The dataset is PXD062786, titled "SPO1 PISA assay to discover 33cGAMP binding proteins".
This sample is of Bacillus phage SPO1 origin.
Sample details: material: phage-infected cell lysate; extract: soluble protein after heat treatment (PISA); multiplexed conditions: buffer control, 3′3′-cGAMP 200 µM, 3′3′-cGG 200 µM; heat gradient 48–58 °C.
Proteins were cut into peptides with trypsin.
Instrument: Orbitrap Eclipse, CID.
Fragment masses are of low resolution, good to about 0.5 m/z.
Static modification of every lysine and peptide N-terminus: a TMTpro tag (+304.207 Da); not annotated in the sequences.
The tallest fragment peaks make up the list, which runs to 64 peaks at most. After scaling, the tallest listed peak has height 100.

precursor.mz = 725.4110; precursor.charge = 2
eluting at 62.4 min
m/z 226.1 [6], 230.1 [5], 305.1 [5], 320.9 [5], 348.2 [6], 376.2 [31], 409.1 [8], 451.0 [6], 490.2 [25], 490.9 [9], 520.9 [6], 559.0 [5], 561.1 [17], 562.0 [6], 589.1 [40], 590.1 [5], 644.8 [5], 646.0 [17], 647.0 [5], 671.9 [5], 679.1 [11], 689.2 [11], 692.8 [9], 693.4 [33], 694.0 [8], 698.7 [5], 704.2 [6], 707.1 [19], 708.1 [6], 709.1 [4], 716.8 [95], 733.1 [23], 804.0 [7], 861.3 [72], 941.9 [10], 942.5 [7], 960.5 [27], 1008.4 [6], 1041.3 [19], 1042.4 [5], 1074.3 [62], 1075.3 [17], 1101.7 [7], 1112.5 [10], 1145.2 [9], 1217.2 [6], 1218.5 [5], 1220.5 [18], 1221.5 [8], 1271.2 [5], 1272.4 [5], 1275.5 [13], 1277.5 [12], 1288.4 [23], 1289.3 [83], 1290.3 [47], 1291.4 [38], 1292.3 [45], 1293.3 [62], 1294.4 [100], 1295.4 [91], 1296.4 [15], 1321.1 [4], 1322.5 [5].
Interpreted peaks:
mz,ion
320.9,y2-NH3
348.2,a1
376.2,b1
409.1,y3
490.2,b2
561.1,a3
589.1,b3
590.1,b3 M+1
646.0,b4
647.0,b4 M+1
689.2,a5
733.1,y6
861.3,y8
960.5,y9
1041.3,b8
1042.4,b8 M+1
1074.3,y10
1075.3,y10 M+1
1112.5,b9
1275.5,b10
Top candidate: ANVGAPQVAYR, 99%
Theoretical neutral mass: 1448.8061 Da
Error: +1.0 ppm
Cleavages seen: 8 of 10
Specificity: one end was not made by the enzyme